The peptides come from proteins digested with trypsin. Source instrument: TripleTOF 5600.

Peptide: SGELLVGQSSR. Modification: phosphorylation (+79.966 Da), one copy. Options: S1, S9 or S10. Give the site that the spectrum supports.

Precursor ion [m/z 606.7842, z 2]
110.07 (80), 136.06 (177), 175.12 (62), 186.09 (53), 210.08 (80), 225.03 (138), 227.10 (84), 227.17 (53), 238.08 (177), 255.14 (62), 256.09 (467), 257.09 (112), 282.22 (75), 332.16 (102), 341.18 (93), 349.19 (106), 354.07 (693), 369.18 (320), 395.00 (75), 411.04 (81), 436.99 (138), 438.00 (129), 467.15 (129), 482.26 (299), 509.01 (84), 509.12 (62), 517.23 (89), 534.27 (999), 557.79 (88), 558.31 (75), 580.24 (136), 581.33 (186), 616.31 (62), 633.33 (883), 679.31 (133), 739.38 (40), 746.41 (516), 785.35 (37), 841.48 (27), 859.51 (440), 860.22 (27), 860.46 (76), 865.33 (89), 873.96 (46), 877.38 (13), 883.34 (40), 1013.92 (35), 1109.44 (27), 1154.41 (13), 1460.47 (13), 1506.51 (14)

site: S1 | peptide: S(+79.97)GELLVGQSSR. b3 at 354.07, y5 at 534.27 and y6 at 633.33 can be explained by S1 but not by S9. b3 at 354.07, y5 at 534.27 and y6 at 633.33 can be explained by S1 but not by S10.

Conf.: very strong, 99%
Marked peaks:
y1: 175.12
int GQ: 186.09
b2: 225.03
int LL: 227.17
b3-H3PO4: 256.09
y3-NH3: 332.16
b3: 354.07
b4-H3PO4: 369.18
b4: 467.15
b5-H3PO4: 482.26
y5-NH3: 517.23
y5: 534.27
prec-H3PO4 2+: 557.79
b5: 580.24
b6-H3PO4: 581.33
y6-NH3: 616.31
y6: 633.33
b6: 679.31
y7: 746.41
y8-H2O: 841.48
y8: 859.51